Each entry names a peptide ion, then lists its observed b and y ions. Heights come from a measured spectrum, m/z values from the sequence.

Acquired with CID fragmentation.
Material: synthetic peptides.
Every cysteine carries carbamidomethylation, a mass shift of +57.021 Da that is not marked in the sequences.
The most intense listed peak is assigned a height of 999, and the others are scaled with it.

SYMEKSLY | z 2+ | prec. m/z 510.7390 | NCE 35
182.081 190 y1
251.103 350 b2
295.165 30 y2
382.143 80 b3
385.691 120 y6++
420.202 30 b7++
467.223 40 y7++
639.281 290 b5
726.313 30 b6
770.375 999 y6
839.397 400 b7

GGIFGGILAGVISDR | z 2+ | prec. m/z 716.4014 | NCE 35
228.134 20 b3
290.146 50 y2
359.198 10 y7++
375.203 40 b4
377.178 200 y3
432.224 30 b5
472.282 20 y9++
489.246 50 b6
490.262 350 y4
500.793 20 y10++
589.330 130 y5
602.330 350 b7
646.352 999 y6
659.380 20 y13++
687.891 190 y14++
786.451 609 b9
830.473 649 y8
843.472 100 b10
942.541 240 b11
943.557 220 y9
1000.579 170 y10
1055.625 200 b12
1057.600 250 y11
1142.657 90 b13
1204.668 40 y12
1257.684 20 b14

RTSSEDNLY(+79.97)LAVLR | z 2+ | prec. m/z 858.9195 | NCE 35
258.156 40 b2
288.203 90 y2
345.188 30 b3
387.271 50 y3
432.220 30 b4
458.309 70 y4
561.263 200 b5
571.393 90 y5
573.727 40 b9++
578.792 40 y9++
630.269 50 b10++
643.313 70 y10++
665.787 50 b11++
676.290 949 b6
686.829 10 y11++
715.322 20 b12++
730.345 10 y12++
771.864 30 b13++
780.869 20 y13++
790.333 100 b7
814.422 170 y6
903.417 100 b8
927.506 110 y7
1041.549 999 y8
1146.446 90 b9
1156.576 260 y9
1259.530 60 b10
1285.619 30 y10
1330.568 130 b11
1372.651 80 y11
1429.636 220 b12
1459.683 150 y12
1542.720 190 b13
1560.731 60 y13

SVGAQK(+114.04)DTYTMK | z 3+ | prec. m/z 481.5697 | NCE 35
187.108 60 b2
400.698 10 b7++
443.225 70 b5
451.222 10 b8++
500.742 20 y7++
542.264 20 y4
564.771 20 y8++
600.290 20 y9++
628.801 999 y10++
643.312 10 y5
758.339 10 y6

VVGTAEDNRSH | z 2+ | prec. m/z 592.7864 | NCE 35
199.144 20 b2
256.166 20 b3
357.213 30 b4
379.165 30 y6++
399.210 60 y3
414.683 70 y7++
428.250 10 b5
465.207 130 y8++
471.736 40 b9++
493.718 999 y9++
513.253 220 y4
515.252 170 b10++
543.252 450 y10++
557.293 140 b6
628.280 160 y5
672.320 120 b7
757.322 190 y6
786.363 10 b8
828.359 230 y7
929.407 60 y8
942.464 20 b9
986.429 330 y9
1029.496 669 b10

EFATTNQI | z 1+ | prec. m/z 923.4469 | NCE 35
260.160 15 y2
374.203 147 y3
449.203 29 b4
475.251 294 y4
550.251 73 b5
576.299 426 y5
647.336 735 y6
664.294 294 b6
792.352 999 b7
794.404 29 y7

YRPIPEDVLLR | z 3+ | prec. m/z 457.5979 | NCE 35
175.119 50 y1
201.147 20 y3++
250.681 100 y4++
265.658 50 b4++
288.203 390 y2
308.195 120 y5++
314.184 480 b5++
320.172 50 b2
372.716 20 y6++
378.706 769 b6++
401.287 999 y3
417.224 20 b3
421.243 929 y7++
436.219 370 b7++
485.753 869 b8++
500.355 300 y4
526.311 70 y9++
530.309 959 b4
542.295 430 b9++
598.837 140 b10++
604.362 10 y10++
615.382 589 y5
744.425 120 y6
756.404 130 b6
841.478 60 y7
871.431 130 b7
970.499 30 b8

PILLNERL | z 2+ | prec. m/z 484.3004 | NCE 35
211.144 310 b2
288.203 30 y2
324.228 210 b3
379.232 10 y6++
417.246 40 y3
418.753 140 b7++
435.774 10 y7++
437.312 80 b4
531.289 280 y4
644.373 380 y5
680.398 10 b6
757.457 999 y6
870.541 60 y7

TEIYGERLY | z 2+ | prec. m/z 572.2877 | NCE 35
182.081 50 y1
231.098 599 b2
295.165 70 y2
344.182 380 b3
400.701 10 y6++
425.209 60 b7++
451.266 160 y3
457.243 210 y7++
481.751 120 b8++
507.245 180 b4
521.764 20 y8++
580.309 90 y4
637.330 759 y5
693.309 50 b6
800.394 999 y6
849.410 150 b7
913.478 709 y7
962.494 160 b8

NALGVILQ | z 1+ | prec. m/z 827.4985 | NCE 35
260.160 49 y2
299.171 49 b3
356.193 73 b4
373.245 73 y3
455.261 512 b5
472.313 49 y4
529.334 171 y5
568.345 999 b6
642.419 366 y6
681.429 560 b7
713.456 73 y7

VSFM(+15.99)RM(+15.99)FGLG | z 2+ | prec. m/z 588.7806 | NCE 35
189.123 30 y2
246.145 30 y3
334.176 10 b3
392.678 20 b6++
393.213 60 y4
422.196 20 y7++
466.212 60 b7++
481.212 80 b4
494.723 290 b8++
495.730 380 y8++
539.246 220 y9++
540.249 110 y5
551.265 999 b9++
637.313 30 b5
696.350 110 y6
784.348 100 b6
843.385 80 y7
931.416 200 b7
988.438 190 b8
990.454 80 y8
1077.486 20 y9

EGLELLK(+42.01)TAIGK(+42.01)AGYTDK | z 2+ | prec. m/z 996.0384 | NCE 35
300.155 30 b3
363.187 30 y3
429.198 10 b4
526.251 50 y4
542.282 10 b5
583.272 190 y5
583.806 549 y11++
654.309 210 y6
655.366 160 b6
668.859 20 y12++
669.387 10 b12++
725.401 20 y13++
733.417 20 b14++
814.948 60 b15++
824.415 160 y7
825.472 110 b7
846.464 30 y15++
865.472 80 b16++
881.436 789 y8
903.006 50 y16++
922.986 100 b17++
926.519 170 b8
931.517 140 y17++
1065.557 330 y10
1110.641 90 b10
1166.605 999 y11
1167.662 200 b11
1336.711 60 y12
1337.767 70 b12
1408.805 150 b13
1465.826 20 b14
1628.889 50 b15
1729.937 10 b16
1844.964 120 b17
1862.027 10 y17

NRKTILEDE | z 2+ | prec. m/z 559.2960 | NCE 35
263.087 137 y2
271.151 41 b2
307.193 27 b5++
363.735 41 b6++
392.130 55 y3
399.246 55 b3
428.256 164 b7++
485.769 999 b8++
500.294 41 b4
502.275 55 y8++
505.214 82 y4
613.378 246 b5
618.298 27 y5
719.346 14 y6
726.462 342 b6
847.441 41 y7
855.505 205 b7
970.532 41 b8

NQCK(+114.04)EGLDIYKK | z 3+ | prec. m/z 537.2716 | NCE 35
243.109 90 b2
275.208 10 y2
276.181 30 y4++
333.695 40 y5++
387.664 20 b5++
390.237 30 y6++
403.139 50 b3
416.174 20 b6++
418.747 220 y7++
438.271 90 y3
472.716 30 b7++
483.269 110 y8++
530.230 20 b8++
551.355 70 y4
586.772 20 b9++
604.338 70 y9++
645.277 20 b4
666.382 170 y5
668.304 40 b10++
684.353 999 y10++
732.351 50 b11++
748.382 90 y11++
774.320 30 b5
779.466 30 y6
831.341 10 b6
836.488 60 y7
965.530 10 y8